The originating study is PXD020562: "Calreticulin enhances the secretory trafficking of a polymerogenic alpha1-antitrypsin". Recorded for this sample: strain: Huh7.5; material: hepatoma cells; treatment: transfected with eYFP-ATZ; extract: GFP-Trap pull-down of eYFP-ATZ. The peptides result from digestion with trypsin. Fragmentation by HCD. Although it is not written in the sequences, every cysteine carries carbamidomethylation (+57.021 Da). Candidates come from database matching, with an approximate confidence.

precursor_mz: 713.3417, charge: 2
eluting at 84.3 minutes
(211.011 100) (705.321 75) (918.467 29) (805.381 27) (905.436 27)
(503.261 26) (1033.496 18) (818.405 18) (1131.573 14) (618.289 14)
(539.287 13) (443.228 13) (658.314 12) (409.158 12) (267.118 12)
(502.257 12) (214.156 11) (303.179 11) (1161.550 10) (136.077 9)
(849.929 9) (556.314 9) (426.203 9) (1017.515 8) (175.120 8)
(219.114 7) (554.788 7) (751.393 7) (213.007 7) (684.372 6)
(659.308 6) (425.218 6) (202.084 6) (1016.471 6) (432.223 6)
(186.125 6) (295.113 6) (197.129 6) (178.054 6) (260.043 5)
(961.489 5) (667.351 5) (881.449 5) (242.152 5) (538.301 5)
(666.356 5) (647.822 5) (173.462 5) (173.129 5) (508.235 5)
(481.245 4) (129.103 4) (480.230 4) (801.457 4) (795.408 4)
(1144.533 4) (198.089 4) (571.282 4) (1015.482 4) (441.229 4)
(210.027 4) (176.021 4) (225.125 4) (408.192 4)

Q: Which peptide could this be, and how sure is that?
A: YMNVLFSCHVR
Chance of being right: 0.99

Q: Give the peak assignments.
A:
136.077  imm(Y)
175.120  y(1)
267.118  a(2)
295.113  b(2)
409.158  b(3)
571.282  y(4)
658.314  y(5)
805.381  y(6)
918.467  y(7)
1131.573  y(9)